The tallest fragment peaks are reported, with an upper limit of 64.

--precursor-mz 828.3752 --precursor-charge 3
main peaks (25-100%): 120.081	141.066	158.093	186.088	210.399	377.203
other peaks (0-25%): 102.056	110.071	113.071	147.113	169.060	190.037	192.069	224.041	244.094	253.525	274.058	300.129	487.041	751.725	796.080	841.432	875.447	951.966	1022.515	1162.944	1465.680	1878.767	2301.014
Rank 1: NANFTGEHFADQEFDVNAVTEK
P(correct): 90%
Matched intensity: 58%; Protein match: Quinol oxidase subunit 2 (qoxA, P34957); Residues: 211-232; Organism: Bacillus subtilis; Precursor neutral mass: 2482.104 Da
What each peak is:
102.056  imm E
110.071  imm H
120.081  imm F
147.113  y1+
158.093  a2+
169.060  b2-NH3+
186.088  b2+
244.094  int(DQ)
300.129  b3+
377.203  y3+
875.447  y8+
1022.515  y9+
1465.680  y13+

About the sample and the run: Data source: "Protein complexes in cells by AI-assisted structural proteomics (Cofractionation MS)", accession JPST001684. Organism of origin: Bacillus subtilis subsp. subtilis str. 168. Sample details: strain: 168. Cleaved with trypsin. Mass spectrometer used: Q Exactive.